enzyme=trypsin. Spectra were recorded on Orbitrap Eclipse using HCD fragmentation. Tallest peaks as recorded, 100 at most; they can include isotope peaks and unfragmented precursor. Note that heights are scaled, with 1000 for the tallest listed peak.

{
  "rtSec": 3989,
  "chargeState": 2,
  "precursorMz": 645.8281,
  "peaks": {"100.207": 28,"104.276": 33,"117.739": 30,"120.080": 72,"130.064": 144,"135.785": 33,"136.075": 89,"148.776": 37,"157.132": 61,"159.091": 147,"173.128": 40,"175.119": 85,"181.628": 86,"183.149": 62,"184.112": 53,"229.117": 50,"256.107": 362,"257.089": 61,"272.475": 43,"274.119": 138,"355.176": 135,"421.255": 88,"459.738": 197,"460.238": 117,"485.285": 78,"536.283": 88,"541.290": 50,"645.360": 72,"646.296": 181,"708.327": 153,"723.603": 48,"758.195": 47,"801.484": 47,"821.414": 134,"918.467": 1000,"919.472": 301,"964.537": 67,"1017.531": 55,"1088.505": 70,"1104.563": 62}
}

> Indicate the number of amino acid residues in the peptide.
11 residues.

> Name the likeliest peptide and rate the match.
WSVPLGDDVFR
How sure: firm, 99%

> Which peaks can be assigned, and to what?
immonium F (120.080); immonium W (159.091); y1 (175.119); b2-H2O (256.107); b2 (274.119); b3-H2O (355.176); y3 (421.255); y8^2 (459.738); y8^2+i (460.238); y4 (536.283); y6 (708.327); y7 (821.414); y8 (918.467); y8+i (919.472); y9 (1017.531); y10 (1104.563)

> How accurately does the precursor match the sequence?
Theory gives m/z 645.8275; the error is then +0.9 ppm.

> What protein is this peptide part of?
21.7 kDa class VI heat shock protein (HSP21.7, Q9FIT9), residues 22 to 32; it is shared, with other genes numbering 2.

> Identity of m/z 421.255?
That's y3 at m/z 421.255, in other words the last 3 residues (VFR), charge 1+.